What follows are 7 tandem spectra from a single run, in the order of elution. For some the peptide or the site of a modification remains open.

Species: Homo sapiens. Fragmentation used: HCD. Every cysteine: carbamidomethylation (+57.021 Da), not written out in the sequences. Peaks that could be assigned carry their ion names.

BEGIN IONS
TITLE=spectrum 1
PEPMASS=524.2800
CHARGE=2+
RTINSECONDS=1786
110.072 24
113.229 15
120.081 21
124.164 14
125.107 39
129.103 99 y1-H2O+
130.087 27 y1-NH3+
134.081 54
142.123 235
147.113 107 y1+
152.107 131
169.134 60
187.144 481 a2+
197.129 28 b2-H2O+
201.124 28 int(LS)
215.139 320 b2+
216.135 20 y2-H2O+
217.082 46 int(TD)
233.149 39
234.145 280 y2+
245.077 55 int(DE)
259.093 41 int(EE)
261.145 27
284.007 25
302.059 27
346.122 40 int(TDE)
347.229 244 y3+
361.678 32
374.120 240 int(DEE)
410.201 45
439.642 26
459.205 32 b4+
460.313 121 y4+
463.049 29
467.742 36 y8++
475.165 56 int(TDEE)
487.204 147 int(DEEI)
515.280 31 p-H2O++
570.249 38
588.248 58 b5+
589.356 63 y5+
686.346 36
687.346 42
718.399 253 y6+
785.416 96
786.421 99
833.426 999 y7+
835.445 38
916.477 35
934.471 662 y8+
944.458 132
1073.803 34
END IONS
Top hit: LTDEEILSK
Match confidence: very high

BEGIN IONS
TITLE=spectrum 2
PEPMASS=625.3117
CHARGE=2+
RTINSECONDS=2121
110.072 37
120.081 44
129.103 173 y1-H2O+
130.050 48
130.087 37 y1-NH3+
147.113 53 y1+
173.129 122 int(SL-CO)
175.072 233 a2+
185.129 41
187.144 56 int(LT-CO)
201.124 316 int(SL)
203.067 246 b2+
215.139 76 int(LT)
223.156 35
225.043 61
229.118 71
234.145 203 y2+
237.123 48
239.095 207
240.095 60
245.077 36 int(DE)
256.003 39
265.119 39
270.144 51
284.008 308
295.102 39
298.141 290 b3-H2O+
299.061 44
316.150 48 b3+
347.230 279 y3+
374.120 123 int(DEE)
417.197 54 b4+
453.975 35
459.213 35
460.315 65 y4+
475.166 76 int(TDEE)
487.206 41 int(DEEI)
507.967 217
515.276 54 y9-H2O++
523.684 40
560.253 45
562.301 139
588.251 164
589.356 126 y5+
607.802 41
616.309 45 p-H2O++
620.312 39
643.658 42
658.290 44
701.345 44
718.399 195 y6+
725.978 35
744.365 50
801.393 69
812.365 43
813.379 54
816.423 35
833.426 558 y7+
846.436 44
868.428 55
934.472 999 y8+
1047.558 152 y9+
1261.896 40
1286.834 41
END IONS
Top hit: DSLTDEEILSK
Match confidence: very high

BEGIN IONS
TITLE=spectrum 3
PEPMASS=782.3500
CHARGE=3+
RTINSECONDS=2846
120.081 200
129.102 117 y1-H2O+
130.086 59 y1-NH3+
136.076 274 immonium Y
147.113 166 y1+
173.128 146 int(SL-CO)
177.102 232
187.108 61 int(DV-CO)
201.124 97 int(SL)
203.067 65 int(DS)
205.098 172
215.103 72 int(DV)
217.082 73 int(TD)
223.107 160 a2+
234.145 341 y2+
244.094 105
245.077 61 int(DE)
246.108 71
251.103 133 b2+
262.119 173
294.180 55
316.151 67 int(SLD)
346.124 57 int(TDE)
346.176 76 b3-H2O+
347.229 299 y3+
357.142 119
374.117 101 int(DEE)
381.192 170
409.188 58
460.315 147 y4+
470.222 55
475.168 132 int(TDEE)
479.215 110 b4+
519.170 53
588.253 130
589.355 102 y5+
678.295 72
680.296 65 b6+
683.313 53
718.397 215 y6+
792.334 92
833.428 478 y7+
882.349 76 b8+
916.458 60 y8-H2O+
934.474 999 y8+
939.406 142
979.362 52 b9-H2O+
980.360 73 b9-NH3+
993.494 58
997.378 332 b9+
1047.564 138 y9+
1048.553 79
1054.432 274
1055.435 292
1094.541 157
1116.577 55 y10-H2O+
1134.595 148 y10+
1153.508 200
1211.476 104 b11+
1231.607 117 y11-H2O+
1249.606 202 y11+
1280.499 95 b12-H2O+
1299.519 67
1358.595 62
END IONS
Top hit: YSLDSNSDDVDSLTDEEILSK
Match confidence: high

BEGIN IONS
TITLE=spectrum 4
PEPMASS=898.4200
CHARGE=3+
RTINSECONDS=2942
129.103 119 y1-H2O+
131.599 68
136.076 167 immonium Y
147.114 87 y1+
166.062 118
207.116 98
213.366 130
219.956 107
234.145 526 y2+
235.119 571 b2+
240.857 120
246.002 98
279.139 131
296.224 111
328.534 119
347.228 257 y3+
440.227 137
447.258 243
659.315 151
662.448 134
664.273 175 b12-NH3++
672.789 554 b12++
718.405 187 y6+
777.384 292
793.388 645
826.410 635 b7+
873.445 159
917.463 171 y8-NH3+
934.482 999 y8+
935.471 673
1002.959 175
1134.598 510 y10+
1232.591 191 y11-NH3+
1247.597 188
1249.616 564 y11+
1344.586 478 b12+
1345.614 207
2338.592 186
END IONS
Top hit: PHLYSLDSNSDDVDSLTDEEILSK as its M+1 isotope
Match confidence: high

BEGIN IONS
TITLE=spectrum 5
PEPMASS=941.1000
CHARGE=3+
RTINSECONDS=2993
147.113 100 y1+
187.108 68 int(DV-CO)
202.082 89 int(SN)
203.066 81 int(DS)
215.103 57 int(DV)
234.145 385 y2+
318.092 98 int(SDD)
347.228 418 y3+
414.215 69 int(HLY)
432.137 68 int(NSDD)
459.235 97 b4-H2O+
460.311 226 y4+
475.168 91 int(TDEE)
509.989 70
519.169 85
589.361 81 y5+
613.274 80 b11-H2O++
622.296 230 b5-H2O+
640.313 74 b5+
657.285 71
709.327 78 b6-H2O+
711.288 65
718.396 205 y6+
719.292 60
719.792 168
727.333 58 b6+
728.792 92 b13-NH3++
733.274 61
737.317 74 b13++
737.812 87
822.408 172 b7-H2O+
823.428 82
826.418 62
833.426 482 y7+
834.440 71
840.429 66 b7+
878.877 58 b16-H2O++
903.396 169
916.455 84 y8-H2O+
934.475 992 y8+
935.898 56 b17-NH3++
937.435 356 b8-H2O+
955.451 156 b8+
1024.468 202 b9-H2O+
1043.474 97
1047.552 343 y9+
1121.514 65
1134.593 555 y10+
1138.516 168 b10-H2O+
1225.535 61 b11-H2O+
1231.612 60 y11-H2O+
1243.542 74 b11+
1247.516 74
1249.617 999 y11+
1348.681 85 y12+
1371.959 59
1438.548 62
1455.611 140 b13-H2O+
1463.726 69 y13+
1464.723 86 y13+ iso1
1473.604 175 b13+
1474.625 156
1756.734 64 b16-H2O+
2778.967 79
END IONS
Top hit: EPHLYSLDSNSDDVDSLTDEEILSK
Match confidence: very high

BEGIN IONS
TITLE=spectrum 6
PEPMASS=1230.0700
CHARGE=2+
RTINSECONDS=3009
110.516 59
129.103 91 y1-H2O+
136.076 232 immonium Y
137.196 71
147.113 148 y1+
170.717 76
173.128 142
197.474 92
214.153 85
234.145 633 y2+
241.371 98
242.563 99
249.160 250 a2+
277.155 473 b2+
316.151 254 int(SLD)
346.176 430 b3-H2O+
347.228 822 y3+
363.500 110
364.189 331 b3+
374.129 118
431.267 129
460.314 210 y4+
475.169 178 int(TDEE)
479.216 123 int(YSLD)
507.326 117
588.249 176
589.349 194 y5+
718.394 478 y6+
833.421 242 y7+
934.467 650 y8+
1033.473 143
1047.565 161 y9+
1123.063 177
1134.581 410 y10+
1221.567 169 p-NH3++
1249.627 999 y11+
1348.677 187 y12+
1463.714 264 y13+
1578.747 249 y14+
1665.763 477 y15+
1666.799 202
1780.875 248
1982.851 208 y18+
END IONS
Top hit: LYSLDSN(+0.98)SDDVDSLTDEEILSK
Match confidence: moderate
Runners-up: LYSLDSNSDDVDSLTDEEILSK as its M+1 isotope (very low)

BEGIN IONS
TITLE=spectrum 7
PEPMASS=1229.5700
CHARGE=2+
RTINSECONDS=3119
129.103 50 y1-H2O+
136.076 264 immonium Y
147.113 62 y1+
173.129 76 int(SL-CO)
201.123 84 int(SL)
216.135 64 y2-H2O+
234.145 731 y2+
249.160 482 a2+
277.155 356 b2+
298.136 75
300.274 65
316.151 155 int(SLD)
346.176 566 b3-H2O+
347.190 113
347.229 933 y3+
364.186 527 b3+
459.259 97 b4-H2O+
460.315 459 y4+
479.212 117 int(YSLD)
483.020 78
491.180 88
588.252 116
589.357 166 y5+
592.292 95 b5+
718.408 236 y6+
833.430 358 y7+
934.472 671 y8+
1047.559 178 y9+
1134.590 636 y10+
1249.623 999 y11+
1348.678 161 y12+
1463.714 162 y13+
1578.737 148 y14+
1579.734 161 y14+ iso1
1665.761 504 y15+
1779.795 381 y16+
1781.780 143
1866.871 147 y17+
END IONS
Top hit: LYSLDSNSDDVDSLTDEEILSK
Match confidence: very high